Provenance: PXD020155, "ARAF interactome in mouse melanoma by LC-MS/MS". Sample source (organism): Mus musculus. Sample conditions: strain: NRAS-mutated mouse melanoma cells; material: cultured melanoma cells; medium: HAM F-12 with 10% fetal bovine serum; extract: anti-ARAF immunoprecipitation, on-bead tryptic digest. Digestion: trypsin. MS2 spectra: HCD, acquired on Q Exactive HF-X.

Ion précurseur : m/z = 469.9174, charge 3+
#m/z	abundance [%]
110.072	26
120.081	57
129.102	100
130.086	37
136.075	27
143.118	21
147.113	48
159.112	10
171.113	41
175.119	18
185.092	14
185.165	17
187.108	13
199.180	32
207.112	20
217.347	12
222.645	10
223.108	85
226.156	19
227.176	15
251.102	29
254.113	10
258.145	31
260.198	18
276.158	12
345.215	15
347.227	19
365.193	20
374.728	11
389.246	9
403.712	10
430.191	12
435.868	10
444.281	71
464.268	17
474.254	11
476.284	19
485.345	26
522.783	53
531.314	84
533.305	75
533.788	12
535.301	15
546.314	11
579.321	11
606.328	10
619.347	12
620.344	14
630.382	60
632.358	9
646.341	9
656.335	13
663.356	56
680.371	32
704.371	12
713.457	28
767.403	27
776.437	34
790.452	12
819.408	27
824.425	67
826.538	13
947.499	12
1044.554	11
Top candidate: SYIPKDVSEIEK - 99%
PTMs: none; Explained intensity: 31%; Backbone bonds with an ion: 8 of 11; From protein: NEDD4-binding protein 2-like 2 (N4bp2, F8VQG7); Protein positions: 1168-1179; Order not shown by the fragments: S1-Y2, V7-E9
Peaks accounted for:
129.10,y1-H2O
130.09,y1-NH3
136.08,imm(Y)
147.11,y1
223.11,a2
251.10,b2
258.15,y2-H2O
276.16,y2
389.25,y3
474.25,y8++
522.78,y9++
579.32,y10++
704.37,b6
819.41,y7
947.50,y8
1044.55,y9
Likely also present: LNHVAAGLVSPSLK, charge 3, m/z 469.28; its peaks: y2 260.20, y3 347.23, b3 365.19, y4 444.28, y5 531.31, b5 535.30, y6 630.38, b7 663.36, b8 776.44